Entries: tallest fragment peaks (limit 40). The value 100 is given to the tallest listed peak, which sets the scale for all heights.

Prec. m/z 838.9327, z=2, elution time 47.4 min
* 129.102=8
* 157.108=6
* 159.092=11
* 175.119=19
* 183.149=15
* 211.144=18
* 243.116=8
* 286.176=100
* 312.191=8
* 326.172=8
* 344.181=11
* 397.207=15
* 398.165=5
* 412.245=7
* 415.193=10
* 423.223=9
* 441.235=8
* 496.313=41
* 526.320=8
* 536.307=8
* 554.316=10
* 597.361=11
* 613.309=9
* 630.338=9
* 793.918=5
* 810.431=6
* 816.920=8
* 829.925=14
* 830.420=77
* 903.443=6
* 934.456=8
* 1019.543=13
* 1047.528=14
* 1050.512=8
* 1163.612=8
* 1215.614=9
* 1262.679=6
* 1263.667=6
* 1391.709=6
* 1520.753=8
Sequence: REEVIFC(cam)IPAWTR, 0.99
PTMs: carbamidomethylation on C7 | Share of listed intensity explained: 47% | Backbone bonds with an ion: 10 of 12 | Measured neutral mass: 1675.851 Da | Order taken from the database: P9-A10, W11-T12
Assignments: 830.420 precursor-NH3++ | 175.119 y1 | 211.144 internal IP | 183.149 internal IP-CO | 829.925 precursor-H2O++ | 1047.528 b8 | 159.092 immonium W | 415.193 b3 | 1215.614 b10 | 613.309 y5-NH3 | 630.338 y5 | 1050.512 y8 | 934.456 b7 | 1520.753 y12 | 1163.612 y9 | 903.443 y7 | 1391.709 y11 | 157.108 y1-H2O | 1262.679 y10 | 398.165 b3-NH3

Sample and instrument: Sample conditions: run type: standard. Ions fragmented via HCD. Origin: chemical peptide synthesis.